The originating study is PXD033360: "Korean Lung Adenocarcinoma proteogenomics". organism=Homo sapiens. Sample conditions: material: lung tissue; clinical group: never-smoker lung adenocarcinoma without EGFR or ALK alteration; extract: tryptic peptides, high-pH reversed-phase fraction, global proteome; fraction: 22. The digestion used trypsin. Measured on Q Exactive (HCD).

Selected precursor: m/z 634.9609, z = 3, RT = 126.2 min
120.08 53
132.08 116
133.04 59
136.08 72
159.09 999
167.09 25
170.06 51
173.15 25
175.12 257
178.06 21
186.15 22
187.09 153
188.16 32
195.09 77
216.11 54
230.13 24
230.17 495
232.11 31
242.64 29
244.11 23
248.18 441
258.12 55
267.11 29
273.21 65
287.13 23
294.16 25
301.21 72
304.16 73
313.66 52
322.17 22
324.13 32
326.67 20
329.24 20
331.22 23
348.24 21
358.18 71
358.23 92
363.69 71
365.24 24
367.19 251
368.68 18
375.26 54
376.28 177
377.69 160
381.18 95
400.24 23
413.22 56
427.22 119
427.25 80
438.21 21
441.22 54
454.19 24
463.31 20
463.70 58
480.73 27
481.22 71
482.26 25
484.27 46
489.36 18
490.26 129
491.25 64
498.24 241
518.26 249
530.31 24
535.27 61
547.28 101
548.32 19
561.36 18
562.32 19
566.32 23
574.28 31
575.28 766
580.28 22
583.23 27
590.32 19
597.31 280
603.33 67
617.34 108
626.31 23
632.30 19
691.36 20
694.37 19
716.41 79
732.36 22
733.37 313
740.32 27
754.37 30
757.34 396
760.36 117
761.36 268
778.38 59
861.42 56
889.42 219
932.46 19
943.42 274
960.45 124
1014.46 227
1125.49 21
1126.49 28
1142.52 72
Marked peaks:
175.12: y(1) +R
304.16: y(2) +E
441.22: y(3) +H
498.24: y(4) +G
597.31: y(5) +V
757.34: y(6) +C[Carbamidomethyl]
943.42: y(7) +W
1014.46: y(8) +A
1142.52: y(9) +Q
301.21: b(1) +[TMT6plex]-A
358.23: b(2) +G
518.26: b(3) +C[Carbamidomethyl]
575.28: b(4) +G
761.36: b(5) +W
889.42: b(6) +Q
960.45: b(7) +A
287.13: y(2)-NH3
481.22: y(4)-NH3
580.28: y(5)-NH3
740.32: y(6)-NH3
463.70: y(7)-NH3^2
1125.49: y(9)-NH3
273.21: a(1)
490.26: a(3)
547.28: a(4)
733.37: a(5)
861.42: a(6)
932.46: a(7)
167.09: int. GH-CO
195.09: int. GH
216.11: int. GW-CO
230.13: int. AW-CO
244.11: int. GW
258.12: int. AW
267.11: int. HE
294.16: int. VGH
324.13: int. GHE
454.19: int. C[Carbamidomethyl]VGH
133.04: immonium C(cam)
159.09: immonium W
230.17: cleaved tag
1126.49: y(9)-NH3+i
First choice: [TMT6plex]-AGC[Carbamidomethyl]GWQAWC[Carbamidomethyl]VGHER
Estimated confidence: confident, 99%
Calculated monoisotopic mass: 1901.8616 Da; Mass error: -0.4 ppm; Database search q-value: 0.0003; Protein: Multiple epidermal growth factor-like domains protein 6 (MEGF6, O75095); Location: 75-88; Observed mass: 1901.861 Da